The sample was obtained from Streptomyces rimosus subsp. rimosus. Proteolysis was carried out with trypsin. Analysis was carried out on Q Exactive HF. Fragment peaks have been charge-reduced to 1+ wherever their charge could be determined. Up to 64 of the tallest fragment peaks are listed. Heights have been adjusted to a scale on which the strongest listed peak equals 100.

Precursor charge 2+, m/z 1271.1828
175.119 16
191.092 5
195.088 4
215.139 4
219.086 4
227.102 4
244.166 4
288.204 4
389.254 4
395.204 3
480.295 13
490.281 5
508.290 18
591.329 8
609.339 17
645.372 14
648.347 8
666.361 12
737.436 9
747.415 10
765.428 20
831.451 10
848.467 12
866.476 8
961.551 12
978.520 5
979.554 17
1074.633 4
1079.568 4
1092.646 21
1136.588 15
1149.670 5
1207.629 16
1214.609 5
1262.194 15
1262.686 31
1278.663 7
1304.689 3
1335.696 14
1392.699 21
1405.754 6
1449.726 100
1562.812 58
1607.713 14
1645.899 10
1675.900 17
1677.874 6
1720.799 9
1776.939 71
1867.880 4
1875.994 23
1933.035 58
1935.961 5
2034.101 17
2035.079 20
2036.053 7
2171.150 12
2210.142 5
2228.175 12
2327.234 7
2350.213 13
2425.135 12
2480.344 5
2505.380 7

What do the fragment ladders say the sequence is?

Charge 2+ and m/z 1271.1828 put the neutral mass of the precursor at 2540.351 Da.

The y ladder begins at 19.018 (water plus a proton) and is read from the C-terminus:
y1 175.119: +156.101 = R
y2 288.204: +113.085 = L/I
y3 389.254: +101.050 = T
y(n) 645.372: +256.118 = tentatively Q + Q
y(n) 831.451: +186.079 = W
y(n) 978.520: +147.069 = F
y(n) 1079.568: +101.048 = T
y(n) 1136.588: +57.020 = G
y(n) 1207.629: +71.041 = A
y(n) 1278.663: +71.034 = A
y(n) 1335.696: +57.033 = G
y(n) 1392.699: +57.003 = G
y(n) 1449.726: +57.027 = G
y(n) 1562.812: +113.086 = L/I
y(n) 1675.900: +113.088 = L/I
y(n) 1776.939: +101.039 = T
y(n) 1933.035: +156.096 = a gap (could be R, or G + V, in either order)
y(n) 2034.101: +101.066 = T
y(n) 2171.150: +137.049 = H
y(n) 2228.175: +57.025 = G
y(n) 2327.234: +99.059 = V
Difference between MH+ and the last y ion: 214.12 = a gap (could be L/I + T, in either order)

b series (read from the N-terminus; start 1.007, a proton):
b2 215.139: +214.132 = a gap (could be L/I + T, in either order)
b(n) 508.290: +293.151 = a gap (could be H + R, in either order)
b(n) 609.339: +101.049 = T
b(n) 666.361: +57.022 = G
b(n) 765.428: +99.067 = V
b(n) 866.476: +101.048 = T
b(n) 979.554: +113.078 = L/I
b(n) 1092.646: +113.092 = L/I
b(n) 1149.670: +57.024 = G

From these steps alone: {214.132}VGHTGVTLLGGGAAGTFW{256.118}TLR. Mass does not tell L from I, so L stands for either.

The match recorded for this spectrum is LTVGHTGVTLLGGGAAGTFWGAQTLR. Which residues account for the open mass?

LT weighs 214.132, for the gap of 214.132.
GAQ weighs 256.117, for the gap of 256.118.
Whole peptide: calculated 2540.350 Da, measured 2540.351.

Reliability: almost certain, 99%
Annotated peaks:
m/z 175.119: y1
m/z 195.088: internal-GH
m/z 215.139: b2
m/z 288.204: y2
m/z 389.254: y3
m/z 395.204: internal-TVGH
m/z 480.295: a5
m/z 490.281: b5-H2O
m/z 508.290: b5
m/z 591.329: b6-H2O
m/z 609.339: b6
m/z 645.372: y6
m/z 648.347: b7-H2O
m/z 666.361: b7
m/z 737.436: a8
m/z 747.415: b8-H2O
m/z 765.428: b8
m/z 831.451: y7
m/z 848.467: b9-H2O
m/z 866.476: b9
m/z 961.551: b10-H2O
m/z 978.520: y8
m/z 979.554: b10
m/z 1074.633: b11-H2O
m/z 1079.568: y9
m/z 1092.646: b11
m/z 1136.588: y10
m/z 1149.670: b12
m/z 1207.629: y11
m/z 1262.194: parent-H2O^2
m/z 1262.686: parent-NH3^2
m/z 1278.663: y12
m/z 1335.696: y13
m/z 1392.699: y14
m/z 1449.726: y15
m/z 1562.812: y16
m/z 1675.900: y17
m/z 1776.939: y18
m/z 1933.035: y20
m/z 2034.101: y21
m/z 2171.150: y22
m/z 2210.142: y23-H2O
m/z 2228.175: y23
m/z 2327.234: y24
m/z 2350.213: b25-NH3